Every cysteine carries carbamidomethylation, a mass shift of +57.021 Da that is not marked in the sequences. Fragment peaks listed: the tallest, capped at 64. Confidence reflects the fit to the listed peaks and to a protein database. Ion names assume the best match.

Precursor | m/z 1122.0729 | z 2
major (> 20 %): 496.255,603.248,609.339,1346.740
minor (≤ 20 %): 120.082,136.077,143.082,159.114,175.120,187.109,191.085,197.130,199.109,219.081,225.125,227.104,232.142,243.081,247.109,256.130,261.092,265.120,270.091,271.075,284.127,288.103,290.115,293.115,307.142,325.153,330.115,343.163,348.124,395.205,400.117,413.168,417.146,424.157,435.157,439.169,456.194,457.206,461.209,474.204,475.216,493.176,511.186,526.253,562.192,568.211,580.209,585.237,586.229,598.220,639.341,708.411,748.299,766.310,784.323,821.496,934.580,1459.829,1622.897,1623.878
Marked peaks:
136.077	Imm-Y
159.114	a2
175.120	y1
187.109	b2
191.085	int SM-CO
199.109	int PE-CO
219.081	int SM
227.104	int PE
232.142	y2
243.081	int ME-H2O
247.109	int TY-H2O
256.130	b3-H2O
261.092	int ME
265.120	int TY
284.127	int PEG
293.115	int EY
330.115	int SME-H2O
343.163	b4-H2O
348.124	int SME
395.205	y3
413.168	int PEGE
424.157	int MEY
435.157	int SSME
474.204	b5-H2O
496.255	y4
511.186	int SMEY
526.253	int PEGEI
603.248	b6-H2O
609.339	y5
639.341	int PEGEIL
708.411	y6
766.310	b7-H2O
784.323	b7
821.496	y7
934.580	y8
1346.740	y12
1459.829	y13
1622.897	y14
Best match: SVSSMEYIPEGEILVITYGR (confidence 0.99)
PTMs: none | Chemical formula: C100H159N23O33S | Error: +5.4 ppm | Explained intensity: 73% | Cleavages seen: 12 of 19 | From protein: Serine-threonine kinase receptor-associated protein (STRAP, Q9Y3F4) | Order not shown by the fragments: S1-V2, S3-E6, P9-E12

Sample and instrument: The sample was taken from Homo sapiens. Tandem mass spectra were obtained by HCD.